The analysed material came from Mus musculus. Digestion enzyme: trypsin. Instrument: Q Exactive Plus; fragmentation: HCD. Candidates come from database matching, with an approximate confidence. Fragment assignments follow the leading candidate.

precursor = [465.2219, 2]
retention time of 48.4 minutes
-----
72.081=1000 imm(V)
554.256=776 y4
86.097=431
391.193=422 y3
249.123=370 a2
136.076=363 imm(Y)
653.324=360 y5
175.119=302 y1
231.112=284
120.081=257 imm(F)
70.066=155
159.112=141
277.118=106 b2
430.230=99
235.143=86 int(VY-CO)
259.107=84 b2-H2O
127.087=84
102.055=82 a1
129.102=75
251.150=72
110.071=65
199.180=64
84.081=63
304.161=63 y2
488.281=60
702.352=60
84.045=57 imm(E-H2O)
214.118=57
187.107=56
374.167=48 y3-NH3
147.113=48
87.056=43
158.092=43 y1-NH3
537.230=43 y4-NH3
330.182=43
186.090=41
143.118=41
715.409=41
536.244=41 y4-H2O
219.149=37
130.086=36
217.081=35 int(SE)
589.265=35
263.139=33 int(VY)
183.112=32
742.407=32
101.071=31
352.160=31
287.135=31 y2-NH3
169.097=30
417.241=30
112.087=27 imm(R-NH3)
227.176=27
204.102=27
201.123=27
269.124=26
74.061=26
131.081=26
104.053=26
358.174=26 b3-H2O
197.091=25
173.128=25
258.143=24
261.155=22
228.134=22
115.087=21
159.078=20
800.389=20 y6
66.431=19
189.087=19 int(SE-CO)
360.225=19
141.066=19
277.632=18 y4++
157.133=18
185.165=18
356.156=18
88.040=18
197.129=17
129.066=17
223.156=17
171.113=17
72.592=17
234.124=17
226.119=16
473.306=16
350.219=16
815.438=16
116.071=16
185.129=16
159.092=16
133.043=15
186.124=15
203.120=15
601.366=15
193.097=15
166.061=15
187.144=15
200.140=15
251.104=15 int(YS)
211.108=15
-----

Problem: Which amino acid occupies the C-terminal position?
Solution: It is arginine (R).

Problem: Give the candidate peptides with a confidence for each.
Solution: EFVYSER (firm)